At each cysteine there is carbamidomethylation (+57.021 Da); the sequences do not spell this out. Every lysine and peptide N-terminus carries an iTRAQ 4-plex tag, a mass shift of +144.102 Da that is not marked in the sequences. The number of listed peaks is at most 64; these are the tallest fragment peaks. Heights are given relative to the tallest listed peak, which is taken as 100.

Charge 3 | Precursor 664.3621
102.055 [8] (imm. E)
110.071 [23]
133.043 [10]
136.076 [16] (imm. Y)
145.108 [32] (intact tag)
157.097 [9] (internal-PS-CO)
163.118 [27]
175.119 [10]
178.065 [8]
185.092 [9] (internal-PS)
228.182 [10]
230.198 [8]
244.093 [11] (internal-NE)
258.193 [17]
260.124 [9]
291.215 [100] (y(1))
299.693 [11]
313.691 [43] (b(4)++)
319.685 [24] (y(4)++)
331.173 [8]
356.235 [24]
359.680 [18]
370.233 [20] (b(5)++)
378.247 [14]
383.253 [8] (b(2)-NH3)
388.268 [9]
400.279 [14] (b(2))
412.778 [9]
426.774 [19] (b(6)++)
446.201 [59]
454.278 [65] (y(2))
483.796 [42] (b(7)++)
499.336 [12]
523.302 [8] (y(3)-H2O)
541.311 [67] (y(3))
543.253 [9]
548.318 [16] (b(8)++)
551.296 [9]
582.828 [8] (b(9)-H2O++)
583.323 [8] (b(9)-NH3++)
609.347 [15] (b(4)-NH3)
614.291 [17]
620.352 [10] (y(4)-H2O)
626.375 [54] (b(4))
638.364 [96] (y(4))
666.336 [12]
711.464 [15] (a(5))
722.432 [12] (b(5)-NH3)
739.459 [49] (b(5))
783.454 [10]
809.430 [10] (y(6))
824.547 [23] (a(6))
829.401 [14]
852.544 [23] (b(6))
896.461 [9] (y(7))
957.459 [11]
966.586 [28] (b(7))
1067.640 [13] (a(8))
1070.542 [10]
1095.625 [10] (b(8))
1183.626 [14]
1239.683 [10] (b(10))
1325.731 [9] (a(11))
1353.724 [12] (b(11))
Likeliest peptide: VRPEIINESGNPSYK
Estimated confidence: very high
Close rivals: -
Molecular formula: C82[13C]6H143N23[15N]2O27 | Theoretical neutral mass: 1990.0727 Da | Error: -4.1 ppm | Bonds covered: 12 of 14 | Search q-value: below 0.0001 | Source protein: Thioredoxin domain-containing protein 12 (Txndc12, Q9CQU0) | Organism: Mus musculus | Observed mass: 1990.064 Da | Residues whose order the peaks leave open: V1-R2, P3-E4

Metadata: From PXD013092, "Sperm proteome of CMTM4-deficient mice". Species: Mus musculus. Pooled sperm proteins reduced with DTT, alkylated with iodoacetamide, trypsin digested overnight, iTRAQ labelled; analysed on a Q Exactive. Enzyme: trypsin. The spectra were recorded on Q Exactive.